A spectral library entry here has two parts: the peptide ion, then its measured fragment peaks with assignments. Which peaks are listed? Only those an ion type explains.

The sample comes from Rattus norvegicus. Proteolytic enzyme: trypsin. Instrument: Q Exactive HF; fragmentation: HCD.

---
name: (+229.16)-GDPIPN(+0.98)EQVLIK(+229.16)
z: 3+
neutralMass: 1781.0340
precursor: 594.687
mz: [101.071, 200.139, 213.087, 228.135, 230.170, 245.077, 342.129, 373.133, 376.276, 402.219, 470.189, 489.360, 499.272, 569.259, 584.361, 585.855, 602.446, 612.356, 682.339, 701.515, 824.437, 829.571, 925.479, 953.479, 1081.534]
intensity: [8, 4, 7, 2, 18, 4, 21, 3, 63, 31, 36, 53, 18, 9, 34, 15, 53, 100, 3, 16, 6, 6, 3, 11, 7]
label: ["imm. Q", "internal QV-CO", "internal DP", "internal QV", "whole tag", "internal N(+0.98)E", "internal PN(+0.98)E", "internal N(+0.98)EQ", "y1", "b2", "internal PN(+0.98)EQ", "y2", "b3", "internal PN(+0.98)EQV", "a4", "y8++", "y3", "b4", "internal PN(+0.98)EQVL", "y4", "b6", "y5", "a7", "b7", "b8"]
Confidence in the match: probable

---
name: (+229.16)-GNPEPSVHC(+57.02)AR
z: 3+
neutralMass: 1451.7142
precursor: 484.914
mz: [102.056, 110.072, 112.087, 158.092, 167.081, 175.119, 185.092, 199.108, 227.101, 230.171, 272.127, 365.177, 373.240, 401.235, 406.188, 413.704, 421.220, 498.287, 526.224, 543.247, 627.332, 642.317, 729.347, 808.385, 811.412, 826.401]
intensity: [3, 17, 5, 4, 2, 21, 6, 5, 3, 12, 9, 3, 4, 100, 10, 13, 2, 3, 2, 18, 23, 7, 12, 3, 6, 49]
label: ["imm. E", "imm. H", "imm. R-NH3", "y1-NH3", "internal PS-H2O", "y1", "internal PS", "internal PE-CO", "internal PE", "whole tag", "y4++", "y6++", "a2", "b2", "y3", "y7++", "internal PSVH", "b3", "y4-NH3", "y4", "b4", "y5", "y6", "y7-H2O", "b6", "y7"]
Confidence in the match: confident

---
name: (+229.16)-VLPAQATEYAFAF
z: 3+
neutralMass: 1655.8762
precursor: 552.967
mz: [101.072, 102.056, 120.081, 136.076, 166.087, 213.088, 219.113, 230.171, 231.098, 235.108, 237.124, 297.158, 301.245, 329.238, 394.158, 442.324, 610.413, 738.467, 809.504, 1039.604]
intensity: [12, 5, 100, 24, 62, 4, 6, 6, 4, 4, 13, 3, 3, 5, 4, 31, 23, 15, 8, 10]
label: ["imm. Q", "imm. E", "imm. F", "imm. Y", "y1", "internal TE-H2O", "y2-H2O", "whole tag", "internal TE", "internal YA", "y2", "internal PAQ", "a1", "b1", "internal TEY", "b2", "b4", "b5", "b6", "b8"]
Confidence in the match: confident

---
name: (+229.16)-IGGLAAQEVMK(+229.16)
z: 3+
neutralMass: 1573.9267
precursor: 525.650
mz: [101.071, 102.056, 104.053, 143.082, 200.104, 230.114, 230.171, 240.099, 258.109, 271.141, 315.260, 329.147, 343.253, 376.276, 423.244, 457.299, 507.317, 542.389, 570.382, 606.386, 613.424, 641.420, 684.461, 712.458, 717.419, 735.430, 840.515, 846.453, 952.525, 969.561]
intensity: [19, 11, 8, 3, 20, 3, 17, 4, 14, 3, 3, 5, 6, 65, 3, 12, 100, 8, 54, 36, 5, 91, 2, 39, 4, 24, 15, 6, 2, 14]
label: ["imm. Q", "imm. E", "imm. M", "internal AA", "internal AQ", "internal QE-CO", "whole tag", "internal QE-H2O", "internal QE", "internal AAQ", "a1", "internal AQE", "b1", "y1", "y5-H2O++", "b3", "y2", "a4", "b4", "y3", "a5", "b5", "a6", "b6", "y4-H2O", "y4", "b7", "y5-NH3", "b8-NH3", "b8"]
Confidence in the match: confident